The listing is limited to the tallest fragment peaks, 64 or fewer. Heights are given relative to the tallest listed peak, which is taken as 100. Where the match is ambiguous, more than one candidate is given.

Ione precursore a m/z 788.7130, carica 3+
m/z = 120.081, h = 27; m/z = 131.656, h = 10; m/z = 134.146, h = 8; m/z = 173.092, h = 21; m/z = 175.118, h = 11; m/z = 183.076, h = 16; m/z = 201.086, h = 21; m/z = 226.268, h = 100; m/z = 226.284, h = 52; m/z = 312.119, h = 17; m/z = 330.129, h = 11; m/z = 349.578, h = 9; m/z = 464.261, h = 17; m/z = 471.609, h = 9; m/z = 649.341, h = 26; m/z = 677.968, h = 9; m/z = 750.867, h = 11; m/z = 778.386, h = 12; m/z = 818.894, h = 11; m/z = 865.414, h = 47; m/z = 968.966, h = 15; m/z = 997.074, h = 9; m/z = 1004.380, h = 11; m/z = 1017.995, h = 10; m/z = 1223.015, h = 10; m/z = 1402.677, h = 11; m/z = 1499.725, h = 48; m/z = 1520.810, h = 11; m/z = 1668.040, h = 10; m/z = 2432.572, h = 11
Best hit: EAEVDAIHPGYGFLSENAAFAR
Estimated confidence: 90%
Modified residues: none
Bonds covered: 9 of 21
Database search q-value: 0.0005
Stretches of unproven order: E1-A2, V4-I7, H8-P9, G10-L14, N17-A18, A19-A21
Peaks accounted for: [(175.118, "y1"), (464.261, "y4"), (649.341, "y6"), (778.386, "y7"), (1402.677, "y13"), (818.894, "y15++"), (1017.995, "y19++"), (201.086, "b2"), (330.129, "b3"), (1499.725, "b14"), (183.076, "b2-H2O"), (312.119, "b3-H2O"), (173.092, "a2"), (120.081, "imm. F")]

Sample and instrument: Organisms in this study: Synechocystis sp. PCC 6803 and Chlamydomonas reinhardtii. Experimental condition: extract: co-immunoprecipitation eluate, in-gel trypsin digest. The enzyme used for digestion was trypsin. The peptide ions were fragmented by HCD.